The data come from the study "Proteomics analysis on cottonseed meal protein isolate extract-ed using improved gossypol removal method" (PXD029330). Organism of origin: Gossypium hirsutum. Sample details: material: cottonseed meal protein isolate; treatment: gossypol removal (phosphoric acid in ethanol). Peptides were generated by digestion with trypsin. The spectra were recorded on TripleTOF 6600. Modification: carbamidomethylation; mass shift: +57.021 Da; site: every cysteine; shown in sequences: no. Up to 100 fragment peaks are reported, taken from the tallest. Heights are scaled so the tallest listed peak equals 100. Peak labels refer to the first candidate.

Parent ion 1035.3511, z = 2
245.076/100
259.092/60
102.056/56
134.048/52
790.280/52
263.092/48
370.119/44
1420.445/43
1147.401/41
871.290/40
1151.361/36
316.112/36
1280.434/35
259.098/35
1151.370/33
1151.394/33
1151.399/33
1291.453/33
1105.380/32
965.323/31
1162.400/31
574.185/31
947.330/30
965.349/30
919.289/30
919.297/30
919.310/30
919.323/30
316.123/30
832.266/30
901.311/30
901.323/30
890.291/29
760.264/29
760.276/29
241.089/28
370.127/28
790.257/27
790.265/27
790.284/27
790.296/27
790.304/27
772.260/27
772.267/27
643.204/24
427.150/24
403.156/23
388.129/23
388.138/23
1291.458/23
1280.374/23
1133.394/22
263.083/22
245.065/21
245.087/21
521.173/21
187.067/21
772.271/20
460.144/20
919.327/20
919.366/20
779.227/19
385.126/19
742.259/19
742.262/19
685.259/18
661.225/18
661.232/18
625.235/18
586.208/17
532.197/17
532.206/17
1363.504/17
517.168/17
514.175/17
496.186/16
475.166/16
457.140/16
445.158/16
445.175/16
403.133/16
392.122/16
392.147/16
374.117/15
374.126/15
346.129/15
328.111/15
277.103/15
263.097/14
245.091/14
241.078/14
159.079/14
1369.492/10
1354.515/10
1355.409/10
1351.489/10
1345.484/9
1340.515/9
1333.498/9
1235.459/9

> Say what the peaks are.
263.08 (y(2)) | 521.17 (y(4)) | 965.32 (y(8)) | 1151.39 (y(10)) | 1280.43 (y(11)) | 316.11 (b(3)) | 532.20 (b(5)) | 661.23 (b(6)) | 790.28 (b(7)) | 919.31 (b(8)) | 1105.38 (b(10)) | 1162.40 (b(11)) | 1291.45 (b(12)) | 245.08 (y(2)-H2O) | 374.12 (y(3)-H2O) | 890.29 (y(7)-H2O) | 947.33 (y(8)-H2O) | 1133.39 (y(10)-H2O) | 514.18 (b(5)-H2O) | 772.26 (b(7)-H2O) | 901.31 (b(8)-H2O) | 159.08 (a(2)) | 370.13 (internal-EEE-H2O) | 388.14 (internal-EEE) | 445.16 (internal-EEEG) | 475.17 (internal-EESE) | 102.06 (imm(E))

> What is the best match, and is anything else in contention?
* GEESEEEEGEGEEEEEED (98%)